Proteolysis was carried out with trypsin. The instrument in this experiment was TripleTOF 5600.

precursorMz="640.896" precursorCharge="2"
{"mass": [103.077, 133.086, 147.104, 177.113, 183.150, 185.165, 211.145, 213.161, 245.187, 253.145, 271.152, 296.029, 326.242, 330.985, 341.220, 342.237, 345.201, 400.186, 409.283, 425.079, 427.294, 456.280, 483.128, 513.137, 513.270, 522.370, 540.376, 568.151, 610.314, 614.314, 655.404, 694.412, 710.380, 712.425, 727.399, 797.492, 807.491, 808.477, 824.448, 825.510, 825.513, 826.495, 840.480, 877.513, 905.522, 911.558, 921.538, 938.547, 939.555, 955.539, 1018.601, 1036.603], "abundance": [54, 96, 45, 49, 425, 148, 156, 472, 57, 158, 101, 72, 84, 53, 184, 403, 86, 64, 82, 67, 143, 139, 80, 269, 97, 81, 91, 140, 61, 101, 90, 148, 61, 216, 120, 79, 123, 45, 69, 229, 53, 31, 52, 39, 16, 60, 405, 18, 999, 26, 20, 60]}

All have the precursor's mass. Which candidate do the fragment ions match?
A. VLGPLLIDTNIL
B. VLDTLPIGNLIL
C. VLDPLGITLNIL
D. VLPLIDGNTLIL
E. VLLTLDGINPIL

E fits best. Tally of matched b and y ions: 3 for A, 3 for B, 3 for C, 3 for D and 13 for E.

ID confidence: confident, 99%
Peak labels: {"b(9)": 939.555, "b(2)": 213.161, "internal-PI-CO": 183.150, "b(9)-H2O": 921.538, "y(3)": 342.237, "b(8)": 825.510, "b(7)": 712.425, "internal-PI": 211.145, "b(7)-H2O": 694.412, "a(2)": 185.165, "b(4)": 427.294, "y(4)": 456.280, "b(8)-H2O": 807.491, "b(5)": 540.376, "b(6)": 655.404, "b(3)": 326.242, "b(4)-H2O": 409.283, "b(5)-H2O": 522.370, "internal-DGIN": 400.186, "b(10)": 1036.603, "a(9)": 911.558, "y(2)": 245.187, "y(9)": 955.539, "b(10)-H2O": 1018.601}